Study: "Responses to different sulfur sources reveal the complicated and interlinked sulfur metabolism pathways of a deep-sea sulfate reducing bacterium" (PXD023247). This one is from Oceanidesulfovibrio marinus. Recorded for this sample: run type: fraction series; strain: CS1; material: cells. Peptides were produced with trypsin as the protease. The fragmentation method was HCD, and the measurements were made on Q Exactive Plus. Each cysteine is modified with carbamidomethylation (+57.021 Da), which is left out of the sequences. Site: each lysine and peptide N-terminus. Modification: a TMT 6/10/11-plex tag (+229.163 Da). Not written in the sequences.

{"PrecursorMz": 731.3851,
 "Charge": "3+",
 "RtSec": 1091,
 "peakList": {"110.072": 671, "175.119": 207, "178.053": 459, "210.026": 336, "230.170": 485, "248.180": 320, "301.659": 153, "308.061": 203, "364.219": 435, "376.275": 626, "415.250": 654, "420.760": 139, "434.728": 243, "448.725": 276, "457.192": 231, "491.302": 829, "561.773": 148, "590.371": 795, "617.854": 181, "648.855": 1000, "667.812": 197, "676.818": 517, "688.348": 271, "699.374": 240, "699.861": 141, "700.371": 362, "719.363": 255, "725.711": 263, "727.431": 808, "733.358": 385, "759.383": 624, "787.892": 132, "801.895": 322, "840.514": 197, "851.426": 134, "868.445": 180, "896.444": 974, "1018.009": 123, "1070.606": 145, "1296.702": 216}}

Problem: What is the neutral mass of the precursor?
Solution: Evaluating 3 × (m/z − 1.00728) gives 2191.133 Da.

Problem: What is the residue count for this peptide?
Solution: 15 residues in total.

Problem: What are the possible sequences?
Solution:
1. SENQAHPETEIHVDK [very high, 99%]

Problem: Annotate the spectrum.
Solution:
mz,ion
376.28,y1
491.30,y2
590.37,y3
727.43,y4
364.22,y4^2+
840.51,y5
420.76,y5^2+
1070.61,y7
1296.70,y9
648.86,y9^2+
688.35,b4
759.38,b5
896.44,b6
448.73,b6^2+
561.77,b8^2+
676.82,b10^2+
733.36,b11^2+
801.90,b12^2+
851.43,b13^2+
667.81,b10-H2O^2+
868.45,a6
725.71,precursor-NH3^3+
457.19,internal PETE
110.07,imm. H
230.17,cleaved tag

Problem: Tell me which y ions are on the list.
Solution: y1, y2, y3, y4, y5, y7 and y9.